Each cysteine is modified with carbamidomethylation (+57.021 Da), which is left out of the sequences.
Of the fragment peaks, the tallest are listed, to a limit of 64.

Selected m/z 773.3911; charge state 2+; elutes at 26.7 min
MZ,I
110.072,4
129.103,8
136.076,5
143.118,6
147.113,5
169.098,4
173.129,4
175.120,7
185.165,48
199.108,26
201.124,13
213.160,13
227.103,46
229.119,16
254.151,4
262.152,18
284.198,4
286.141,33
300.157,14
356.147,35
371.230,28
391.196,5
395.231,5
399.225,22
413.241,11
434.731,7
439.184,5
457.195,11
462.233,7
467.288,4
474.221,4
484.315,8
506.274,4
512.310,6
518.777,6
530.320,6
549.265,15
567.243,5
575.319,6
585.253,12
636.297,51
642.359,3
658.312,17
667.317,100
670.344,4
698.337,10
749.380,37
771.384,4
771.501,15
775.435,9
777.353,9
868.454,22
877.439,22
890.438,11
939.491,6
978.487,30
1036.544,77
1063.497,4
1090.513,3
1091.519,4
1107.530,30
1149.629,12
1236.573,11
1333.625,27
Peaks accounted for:
  173.129 internal LS-CO
  175.120 y1
  185.165 a2
  199.108 internal PE-CO
  201.124 internal LS
  213.160 b2
  227.103 internal PE
  262.152 y2
  356.147 internal PEE
  391.196 y3
  457.195 internal PEET
  462.233 y4
  549.265 y5
  585.253 internal PEETQ
  636.297 y6
  658.312 y12-H2O++
  667.317 y12++
  698.337 internal PEETQL
  749.380 y7
  877.439 y8
  978.487 y9
  1090.513 y10-NH3
  1091.519 y10-NH3 M+1
  1107.530 y10
  1236.573 y11
  1333.625 y12
Peptide: VIPEETQLSSAESR
Certainty: 99%
Modified residues: none
Molecular formula: C64H108N18O26
Monoisotopic mass: 1544.7682 Da
Explained intensity: 60%
Bonds covered: 12 of 13
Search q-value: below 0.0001
Neutral mass: 1544.768 Da

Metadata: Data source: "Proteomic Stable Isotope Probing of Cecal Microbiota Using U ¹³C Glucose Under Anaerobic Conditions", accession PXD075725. Conditions of this sample: organism: mouse cecal microbiota; treatment: 100% U-13C glucose labelling; medium: deoxygenated M9 medium with 0.3 g/L sodium thioglycolate; setting: anaerobic incubation. The digesting enzyme was trypsin. Fragmentation by HCD; spectra measured on Orbitrap Fusion Lumos.